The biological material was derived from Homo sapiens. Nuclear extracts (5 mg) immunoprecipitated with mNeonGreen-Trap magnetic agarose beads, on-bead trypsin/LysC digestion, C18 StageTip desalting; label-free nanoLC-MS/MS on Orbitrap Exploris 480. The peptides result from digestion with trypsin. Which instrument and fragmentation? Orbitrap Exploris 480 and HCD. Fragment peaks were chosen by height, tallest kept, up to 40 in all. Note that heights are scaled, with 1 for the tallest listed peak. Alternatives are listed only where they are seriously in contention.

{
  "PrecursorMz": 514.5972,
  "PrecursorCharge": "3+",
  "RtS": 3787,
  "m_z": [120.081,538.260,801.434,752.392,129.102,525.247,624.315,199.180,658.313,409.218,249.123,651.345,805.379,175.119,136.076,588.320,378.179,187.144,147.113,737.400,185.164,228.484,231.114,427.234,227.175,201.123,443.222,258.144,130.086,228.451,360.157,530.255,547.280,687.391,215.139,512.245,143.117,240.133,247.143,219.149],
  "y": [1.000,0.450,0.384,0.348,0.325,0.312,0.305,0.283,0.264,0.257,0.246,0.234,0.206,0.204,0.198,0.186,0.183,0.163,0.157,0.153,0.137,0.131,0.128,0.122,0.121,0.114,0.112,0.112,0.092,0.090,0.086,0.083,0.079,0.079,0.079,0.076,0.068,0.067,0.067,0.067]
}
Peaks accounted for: {"120.081": "immonium F", "129.102": "y1-H2O", "525.247": "y4", "624.315": "y5", "658.313": "b7", "805.379": "b8", "378.179": "y3", "147.113": "y1", "737.400": "y6", "443.222": "b5", "258.144": "y2-NH3", "130.086": "y1-NH3", "530.255": "b6", "512.245": "b6-H2O"}
Proposed sequence: KGDAASQFLVFCQK
Probability: 0.99
Mods: none
Molecular formula: C69H108N18O20S
Calculated mass: 1540.7708 Da
Precursor mass error: -0.7 ppm
Intensity explained: 44%
Cleavages seen: 8 of 13
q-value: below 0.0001
Protein match: Histone-lysine N-methyltransferase NSD2 (NSD2, O96028)
Protein positions: 453-466
Probable co-eluting peptide: EFTLEFSR (2+, m/z 514.76): y1 175.119, y3 409.218, y4 538.260, y5 651.345, y6 752.392